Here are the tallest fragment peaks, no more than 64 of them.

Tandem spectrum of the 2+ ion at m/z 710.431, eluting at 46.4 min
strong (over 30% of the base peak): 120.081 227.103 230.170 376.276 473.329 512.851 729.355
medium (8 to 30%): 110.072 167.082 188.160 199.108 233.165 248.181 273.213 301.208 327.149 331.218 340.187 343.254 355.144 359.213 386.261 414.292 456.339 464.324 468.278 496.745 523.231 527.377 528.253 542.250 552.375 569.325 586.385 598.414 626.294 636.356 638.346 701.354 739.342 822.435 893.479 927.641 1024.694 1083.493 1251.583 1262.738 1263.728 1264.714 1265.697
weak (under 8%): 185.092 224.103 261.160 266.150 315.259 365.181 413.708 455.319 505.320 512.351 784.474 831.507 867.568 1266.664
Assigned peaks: 230.170 = cleaved tag | 273.213 = a1 | 301.208 = b1 | 376.276 = y1 | 414.292 = b2 | 505.320 = y2 | 527.377 = b3 | 598.414 = b4 | 636.356 = y3 | 822.435 = y4 | 893.479 = y5
Best candidate: [TMT6plex]-AIIAWMEK[TMT6plex]
Assignment confidence: 90%
Not ruled out: n/a
PTMs: a TMT 6/10/11-plex tag on the N-terminus and a TMT 6/10/11-plex tag on K8
Formula: C61[13C]8H112N12[15N]2O15S
Theoretical neutral mass: 1418.8361 Da
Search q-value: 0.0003
Source protein: Adipocyte enhancer-binding protein 1 (AEBP1, Q8IUX7)
Precursor neutral mass: 1418.847 Da

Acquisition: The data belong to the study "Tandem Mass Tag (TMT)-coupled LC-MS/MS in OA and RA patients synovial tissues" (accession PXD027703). Taxonomy: Homo sapiens. Conditions of this sample: run type: fraction series; material: synovial tissue; mixed groups: rheumatoid arthritis pools and osteoarthritis pools; extract: high pH reversed-phase peptide fraction. Digest: trypsin. Acquisition: HCD on Q Exactive.